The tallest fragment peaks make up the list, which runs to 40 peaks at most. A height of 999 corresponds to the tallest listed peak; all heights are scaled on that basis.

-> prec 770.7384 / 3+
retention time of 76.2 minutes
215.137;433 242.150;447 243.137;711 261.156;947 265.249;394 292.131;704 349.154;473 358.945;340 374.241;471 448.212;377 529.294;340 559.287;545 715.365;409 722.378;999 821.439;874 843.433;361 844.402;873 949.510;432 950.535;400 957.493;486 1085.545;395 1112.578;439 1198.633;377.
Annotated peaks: a(2)+ = 215.137 | internal LQ = 242.150 | b(2)+ = 243.137 | y(2)+ = 261.156 | internal YQ = 292.131 | y(3)+ = 374.241 | b(5)+ = 529.294 | b(7)+ = 715.365 | y(6)+ = 722.378 | y(7)+ = 821.439 | b(8)+ = 844.402 | y(8)+ = 949.510 | b(9)+ = 957.493 | b(10)+ = 1085.545 | y(9)+ = 1112.578 | b(11)+ = 1198.633
Proposed sequence: LEGKTEGELQLYQVYNAINK (very high)
Mods: none | Chemical formula: C103H164N26O34 | Calculated mass: 2309.1903 Da | Precursor mass error: +1.3 ppm | Explained intensity: 76% | Order taken from the database: L1-E2, G3-T5, E6-G7, Y15-A17, N19-K20

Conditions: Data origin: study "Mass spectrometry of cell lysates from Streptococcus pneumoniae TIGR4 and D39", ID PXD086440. Species in the dataset: Streptococcus pneumoniae TIGR4 and Streptococcus pneumoniae D39. Filtered lysates separated on Superdex 75 SEC; fractions 4-5 concentrated (10 kDa cutoff), run on 12% SDS-PAGE, Coomassie-stained bands excised and trypsin-digested; LC-MS/MS on Q Exactive HF. Sample details: strain: TIGR4; genotype: wild type; material: cell lysate; extract: size-exclusion fractions 4-5, >10 kDa, SDS-PAGE band. Proteolytic enzyme: trypsin. Instrument = Q Exactive HF.